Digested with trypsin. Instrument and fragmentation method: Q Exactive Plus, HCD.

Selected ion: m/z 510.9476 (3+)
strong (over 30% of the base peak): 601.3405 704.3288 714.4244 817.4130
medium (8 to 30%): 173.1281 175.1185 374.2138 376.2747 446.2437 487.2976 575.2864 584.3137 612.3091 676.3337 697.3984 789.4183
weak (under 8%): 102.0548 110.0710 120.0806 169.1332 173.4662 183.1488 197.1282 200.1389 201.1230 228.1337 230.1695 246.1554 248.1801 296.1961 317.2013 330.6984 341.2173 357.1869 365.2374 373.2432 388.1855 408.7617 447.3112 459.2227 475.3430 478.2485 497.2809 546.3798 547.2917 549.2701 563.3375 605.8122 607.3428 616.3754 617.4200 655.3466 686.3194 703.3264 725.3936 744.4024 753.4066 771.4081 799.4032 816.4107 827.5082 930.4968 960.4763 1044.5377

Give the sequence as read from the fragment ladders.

The 3+ precursor ion, m/z 510.9476, has neutral mass 1529.821 Da.

The y ions, taken from the C-terminus, build up from water plus a proton (19.018):
y1 175.1185: +156.1007 = R
y2 246.1554: +71.0369 = A
y3 374.2138: +128.0584 = Q
y4 487.2976: +113.0838 = L/I
y5 601.3405: +114.0429 = N
y6 714.4244: +113.0839 = L/I
y7 827.5082: +113.0838 = L/I
Between the last y ion and the whole peptide (MH+): 703.32 = an unassigned stretch

Here is the b series, read from the N-terminus and starting from a proton (1.007):
b1 317.2013: +316.1940 = S with the terminal +229.16
b2 446.2437: +129.0424 = E
b3 575.2864: +129.0427 = E
b4 704.3288: +129.0424 = E
b5 817.4130: +113.0842 = L/I
b6 930.4968: +113.0838 = L/I
b7 1044.5377: +114.0409 = N

The spectrum is assigned to [+229.1629]-SEEELLNLQAR, calculated mass 1529.825 Da. The ladders do not distinguish L from I.

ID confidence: firm, 99%
Peak labels: immonium E 102.0548 | y1 175.1185 | int(LN-CO) 200.1389 | int(LN) 228.1337 | intact tag 230.1695 | y2 246.1554 | b1 317.2013 | int(LLN) 341.2173 | y3-NH3 357.1869 | y3 374.2138 | b2 446.2437 | y4 487.2976 | a3 547.2917 | b3 575.2864 | y5-NH3 584.3137 | y5 601.3405 | a4 676.3337 | b4-H2O 686.3194 | y6-NH3 697.3984 | b4 704.3288 | y6 714.4244 | a5 789.4183 | b5-H2O 799.4032 | b5 817.4130 | y7 827.5082 | b6 930.4968 | b7 1044.5377